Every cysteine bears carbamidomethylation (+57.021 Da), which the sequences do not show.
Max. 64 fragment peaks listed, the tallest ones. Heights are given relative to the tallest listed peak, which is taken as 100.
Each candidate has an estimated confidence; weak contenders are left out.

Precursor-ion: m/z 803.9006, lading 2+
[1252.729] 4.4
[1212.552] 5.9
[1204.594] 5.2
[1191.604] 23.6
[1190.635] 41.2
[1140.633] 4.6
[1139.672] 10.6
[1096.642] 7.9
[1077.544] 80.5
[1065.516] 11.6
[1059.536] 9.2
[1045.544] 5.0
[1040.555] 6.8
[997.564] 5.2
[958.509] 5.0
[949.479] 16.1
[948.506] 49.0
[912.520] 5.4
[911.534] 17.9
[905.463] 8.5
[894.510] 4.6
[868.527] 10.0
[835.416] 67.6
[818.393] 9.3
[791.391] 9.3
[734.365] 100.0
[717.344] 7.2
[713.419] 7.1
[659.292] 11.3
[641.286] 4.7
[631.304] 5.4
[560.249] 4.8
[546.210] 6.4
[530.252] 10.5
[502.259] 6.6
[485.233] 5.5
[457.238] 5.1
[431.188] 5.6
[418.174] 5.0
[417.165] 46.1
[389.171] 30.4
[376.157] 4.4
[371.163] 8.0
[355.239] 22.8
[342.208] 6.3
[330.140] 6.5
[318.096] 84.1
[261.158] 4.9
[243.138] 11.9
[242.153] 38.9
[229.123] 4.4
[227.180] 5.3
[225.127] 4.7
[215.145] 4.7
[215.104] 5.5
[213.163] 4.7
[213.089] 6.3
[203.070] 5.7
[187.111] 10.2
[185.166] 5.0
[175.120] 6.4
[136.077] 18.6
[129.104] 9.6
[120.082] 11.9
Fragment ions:
175.120	y1
734.365	y6
835.416	y7
948.506	y8
1077.544	y9
1190.635	y10
203.070	b2
318.096	b3
417.165	b4
530.252	b5
659.292	b6
717.344	y6-NH3
818.393	y7-NH3
1059.536	y9-H2O
641.286	b6-H2O
389.171	a4
502.259	a5
631.304	a6
185.166	internal VI-CO
187.111	internal DV-CO
213.163	internal VI
215.104	internal DV
225.127	internal IE-H2O
243.138	internal IE
342.208	internal VIE
560.249	internal PSNFN
120.082	immonium F
What it could be:
#1 SDDVIELTPSNFNR | 0.99
PTMs: none; Theoretical neutral mass: 1605.7635 Da; Precursor error: +14.4 ppm; Explained intensity: 66%; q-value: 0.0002; Organism: Homo sapiens; Neutral mass: 1605.787 Da; Stretches of unproven order: S1-D2, P9-N13

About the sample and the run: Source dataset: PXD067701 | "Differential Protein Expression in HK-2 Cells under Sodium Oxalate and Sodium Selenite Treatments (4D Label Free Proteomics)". The origin of the sample is Homo sapiens. Experimental condition: strain: HK-2; material: cells. Digestion: trypsin. Setup: Q Exactive, HCD.